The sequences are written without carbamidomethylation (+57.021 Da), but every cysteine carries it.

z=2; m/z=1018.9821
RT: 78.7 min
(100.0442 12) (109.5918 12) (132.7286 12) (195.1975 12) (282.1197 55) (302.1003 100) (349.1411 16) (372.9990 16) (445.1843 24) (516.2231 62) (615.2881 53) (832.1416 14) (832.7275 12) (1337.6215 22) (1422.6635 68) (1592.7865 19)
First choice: SGHYAVGAFNTNNLEWTR - 60% or other - 40%
Measured neutral mass: 2035.950 Da
Fragment ions:
282.12  b_3
445.18  b_4
516.22  b_5
615.29  b_6
1422.66  y_12
1592.79  y_14

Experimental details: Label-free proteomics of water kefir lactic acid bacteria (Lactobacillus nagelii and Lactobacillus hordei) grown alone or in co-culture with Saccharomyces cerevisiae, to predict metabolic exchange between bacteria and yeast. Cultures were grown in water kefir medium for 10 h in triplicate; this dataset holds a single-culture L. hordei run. Cultures TCA-precipitated, acetone washed, urea lysis with glass-bead disruption, DTT reduction, chloroacetamide alkylation, trypsin digestion, C18 desalting; nanoLC C18 120 min gradient on Q Exactive HF, data-dependent HCD, label-free. Sample conditions: organism: Liquorilactobacillus hordei; strain: TMW 1.1822; material: whole culture cells; treatment: none (single culture); time: 10 hour; medium: water kefir medium. The enzyme used for digestion was trypsin. The measurements used Q Exactive HF as the mass spectrometer and HCD for fragmentation.